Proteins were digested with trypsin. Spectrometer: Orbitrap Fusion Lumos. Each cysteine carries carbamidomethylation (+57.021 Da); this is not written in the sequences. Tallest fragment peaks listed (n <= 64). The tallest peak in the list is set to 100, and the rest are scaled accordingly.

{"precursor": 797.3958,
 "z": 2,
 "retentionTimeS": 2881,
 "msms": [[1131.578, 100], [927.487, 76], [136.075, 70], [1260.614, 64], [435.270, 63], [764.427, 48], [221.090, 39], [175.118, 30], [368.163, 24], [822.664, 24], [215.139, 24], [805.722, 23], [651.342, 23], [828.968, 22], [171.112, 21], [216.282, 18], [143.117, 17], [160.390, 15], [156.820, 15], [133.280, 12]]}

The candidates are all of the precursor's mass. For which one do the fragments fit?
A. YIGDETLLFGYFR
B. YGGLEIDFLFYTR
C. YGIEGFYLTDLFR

Answer: C
b and y ion matches: 2 for A, 2 for B and 8 for C.

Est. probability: 99%
Fragment matches: 175.118 -> y1, 435.270 -> y3, 651.342 -> y5, 764.427 -> y6, 927.487 -> y7, 1131.578 -> y9, 1260.614 -> y10, 221.090 -> b2, 143.117 -> internal-GI-28, 171.112 -> internal-GI, 215.139 -> internal-LT, 136.075 -> immonium Y